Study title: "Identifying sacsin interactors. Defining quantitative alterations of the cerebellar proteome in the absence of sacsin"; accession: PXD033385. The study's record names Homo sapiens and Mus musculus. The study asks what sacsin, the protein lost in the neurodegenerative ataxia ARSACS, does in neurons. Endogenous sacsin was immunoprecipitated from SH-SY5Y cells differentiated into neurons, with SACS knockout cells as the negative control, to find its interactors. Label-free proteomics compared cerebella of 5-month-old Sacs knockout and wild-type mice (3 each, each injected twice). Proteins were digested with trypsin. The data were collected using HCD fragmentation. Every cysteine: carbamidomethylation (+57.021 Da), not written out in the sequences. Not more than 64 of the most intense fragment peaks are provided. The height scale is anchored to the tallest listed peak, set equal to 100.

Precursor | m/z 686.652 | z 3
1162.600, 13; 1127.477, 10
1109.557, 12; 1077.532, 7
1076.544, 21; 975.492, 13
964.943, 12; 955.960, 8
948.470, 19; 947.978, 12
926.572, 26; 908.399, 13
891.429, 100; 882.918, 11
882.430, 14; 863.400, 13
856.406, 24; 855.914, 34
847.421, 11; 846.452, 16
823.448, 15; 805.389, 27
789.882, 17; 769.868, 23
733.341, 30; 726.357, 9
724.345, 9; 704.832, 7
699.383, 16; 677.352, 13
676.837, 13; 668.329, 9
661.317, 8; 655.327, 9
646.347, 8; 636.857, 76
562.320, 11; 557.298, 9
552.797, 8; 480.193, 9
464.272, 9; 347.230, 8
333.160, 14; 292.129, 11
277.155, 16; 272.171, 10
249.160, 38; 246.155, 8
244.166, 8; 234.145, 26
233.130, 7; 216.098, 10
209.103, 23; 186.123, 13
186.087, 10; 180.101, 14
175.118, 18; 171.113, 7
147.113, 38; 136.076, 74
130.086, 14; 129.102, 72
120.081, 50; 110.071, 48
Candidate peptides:
#1 FGQM[Oxidation]LGSNMTEFHSQISK: 99%
Modified residues: oxidation on M4
Intensity explained: 35%
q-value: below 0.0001
Neutral mass: 2056.934 Da
Assignments:
147.113,y1 +K
234.145,y2 +S
347.230,y3 +I
562.320,y5 +SQ
699.383,y6 +H
846.452,y7 +F
975.492,y8 +E
1076.544,y9 +T
661.317,y11++ +NM
704.832,y12++ +S
733.341,y13++ +G
789.882,y14++ +L
863.400,y15++ +M[Oxidation]
333.160,b3 +FGQ
480.193,b4 +M[Oxidation]
129.102,y1-H2O
130.086,y1-NH3
724.345,y13-H2O++
110.071,imm. H
120.081,imm. F